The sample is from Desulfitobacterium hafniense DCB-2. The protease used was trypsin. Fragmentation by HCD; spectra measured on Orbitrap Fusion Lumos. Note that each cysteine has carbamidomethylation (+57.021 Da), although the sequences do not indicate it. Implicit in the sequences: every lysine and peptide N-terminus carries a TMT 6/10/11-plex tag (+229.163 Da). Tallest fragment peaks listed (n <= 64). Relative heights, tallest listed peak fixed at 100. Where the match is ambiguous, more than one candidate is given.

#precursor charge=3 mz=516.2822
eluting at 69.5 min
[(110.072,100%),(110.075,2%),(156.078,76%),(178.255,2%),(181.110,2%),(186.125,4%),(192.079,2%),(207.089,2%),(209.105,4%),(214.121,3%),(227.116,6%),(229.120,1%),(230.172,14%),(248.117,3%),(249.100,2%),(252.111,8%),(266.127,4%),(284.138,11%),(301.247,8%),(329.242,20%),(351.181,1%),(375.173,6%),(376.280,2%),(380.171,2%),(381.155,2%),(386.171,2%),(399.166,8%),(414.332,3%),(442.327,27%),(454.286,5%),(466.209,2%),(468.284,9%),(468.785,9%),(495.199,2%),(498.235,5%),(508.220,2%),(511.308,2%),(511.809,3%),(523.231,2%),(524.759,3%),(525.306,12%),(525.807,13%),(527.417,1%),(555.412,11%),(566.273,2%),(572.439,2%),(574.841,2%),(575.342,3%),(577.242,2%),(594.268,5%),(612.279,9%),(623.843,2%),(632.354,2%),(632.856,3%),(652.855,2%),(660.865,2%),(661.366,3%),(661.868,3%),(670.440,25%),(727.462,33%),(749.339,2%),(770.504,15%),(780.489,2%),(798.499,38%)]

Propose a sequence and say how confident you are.
VLIDGAHNVDGAH, probability 0.99

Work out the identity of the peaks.
y1 = 156.078, y2 = 227.116, y3 = 284.138, y4 = 399.166, y5 = 498.235, y6 = 612.279, y7 = 749.339, y7²⁺ = 375.173, b1 = 329.242, b2 = 442.327, b3 = 555.412, b4 = 670.440, b5 = 727.462, b6 = 798.499, b7²⁺ = 468.284, b8²⁺ = 525.306, b9²⁺ = 574.841, b10²⁺ = 632.354, b11²⁺ = 660.865, y2-H2O = 209.105, y3-H2O = 266.127, y4-H2O = 381.155, y6-H2O = 594.268, b6-H2O = 780.489, b10-NH3²⁺ = 623.843, a1 = 301.247, a2 = 414.332, a3 = 527.417, a6 = 770.504, internal NV-CO = 186.125, internal NV = 214.121, internal ID = 229.120, internal HN = 252.111, internal HNV = 351.181, internal GAHN = 380.171, internal NVDG = 386.171, internal HNVD = 466.209, imm. H = 110.072, tag ion = 230.172, b7²⁺+i = 468.785, b8²⁺+i = 525.807, b10²⁺+i = 632.856, b11²⁺+i = 661.366, b11²⁺+2i = 661.868